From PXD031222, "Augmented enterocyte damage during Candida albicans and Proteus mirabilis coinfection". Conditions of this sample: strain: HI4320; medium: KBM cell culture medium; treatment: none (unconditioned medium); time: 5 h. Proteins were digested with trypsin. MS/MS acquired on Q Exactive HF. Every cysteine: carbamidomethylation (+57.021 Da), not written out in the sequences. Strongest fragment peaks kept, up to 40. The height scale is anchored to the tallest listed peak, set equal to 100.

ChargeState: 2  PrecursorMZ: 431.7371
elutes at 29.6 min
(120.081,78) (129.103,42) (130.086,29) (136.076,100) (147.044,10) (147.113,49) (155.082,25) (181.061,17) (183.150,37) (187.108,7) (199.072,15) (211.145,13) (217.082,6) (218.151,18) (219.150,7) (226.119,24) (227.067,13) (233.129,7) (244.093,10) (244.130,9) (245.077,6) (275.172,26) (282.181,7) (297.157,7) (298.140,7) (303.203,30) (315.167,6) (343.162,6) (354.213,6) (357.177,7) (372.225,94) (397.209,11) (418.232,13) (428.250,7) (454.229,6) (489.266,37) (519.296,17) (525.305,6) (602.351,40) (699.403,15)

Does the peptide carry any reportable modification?
No reportable modification.

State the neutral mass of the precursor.
861.460 Da, found by subtracting 1.00728 from the m/z and multiplying the difference by 2.

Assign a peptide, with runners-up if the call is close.
YPLADGVK, almost certain

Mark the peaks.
[(129.103, "y(1)-H2O"), (130.086, "y(1)-NH3"), (136.076, "Y immonium"), (147.113, "y(1)"), (233.129, "a(2)"), (244.093, "ADG internal"), (282.181, "PLA internal"), (303.203, "y(3)"), (343.162, "ADGV internal"), (357.177, "LADG internal"), (397.209, "PLAD internal"), (418.232, "y(4)"), (454.229, "PLADG internal"), (489.266, "y(5)"), (602.351, "y(6)"), (699.403, "y(7)")]